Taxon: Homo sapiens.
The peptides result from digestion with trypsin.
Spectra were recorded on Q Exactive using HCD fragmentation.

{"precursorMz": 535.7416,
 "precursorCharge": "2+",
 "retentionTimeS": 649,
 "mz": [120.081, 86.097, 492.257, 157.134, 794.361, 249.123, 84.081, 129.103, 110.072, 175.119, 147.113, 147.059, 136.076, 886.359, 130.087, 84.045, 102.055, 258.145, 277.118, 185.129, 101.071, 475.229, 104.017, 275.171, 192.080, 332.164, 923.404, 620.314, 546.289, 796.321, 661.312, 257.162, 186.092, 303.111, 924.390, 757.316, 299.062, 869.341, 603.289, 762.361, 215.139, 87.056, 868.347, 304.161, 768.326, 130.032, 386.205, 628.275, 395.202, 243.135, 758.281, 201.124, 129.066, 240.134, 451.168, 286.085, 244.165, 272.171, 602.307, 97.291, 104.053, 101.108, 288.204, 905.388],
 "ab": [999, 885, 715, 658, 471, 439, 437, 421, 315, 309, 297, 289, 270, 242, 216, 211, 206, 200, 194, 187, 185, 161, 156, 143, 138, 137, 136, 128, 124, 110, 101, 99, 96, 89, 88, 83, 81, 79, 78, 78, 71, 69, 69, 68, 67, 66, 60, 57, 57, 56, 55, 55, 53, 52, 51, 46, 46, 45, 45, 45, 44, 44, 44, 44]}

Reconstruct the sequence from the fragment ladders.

Precursor: m/z 535.7416; charge: 2+; neutral mass: 1069.469 Da.

Take water plus a proton (19.018) as the start and read the y series from the C-terminus:
y1 175.119: +156.101 = R
y3 395.202: +220.083 = tentatively G + Y, order unknown
y4 492.257: +97.055 = P
y5 620.314: +128.057 = Q
y6 794.361: +174.047 = C(+71.04)
y7 923.404: +129.043 = E
Gap between the last y ion and the whole peptide (MH+): 147.07 = F

The b series is read from the N-terminus and starts from a proton (1.007):
b2 277.118: +276.111 = tentatively E + F, order unknown
b3 451.168: +174.050 = C(+71.04)

These steps get as far as FEC[+71.0371]QP(220.083 Da)R, leaving the gaps open.

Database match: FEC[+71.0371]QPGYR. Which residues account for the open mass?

220.083 = GY (calculated 220.085)
Its calculated mass is 1069.465 Da, and the precursor gives 1069.469.

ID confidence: 99%
Fragment ions: y1 175.12 | y3 395.20 | y4 492.26 | y5 620.31 | y6 794.36 | y7 923.40 | b2 277.12 | b3 451.17 | y4-NH3 475.23 | y5-NH3 603.29 | y7-H2O 905.39 | a2 249.12 | immonium E-H2O 84.05 | immonium Q 101.07 | immonium E 102.06 | immonium F 120.08 | immonium Y 136.08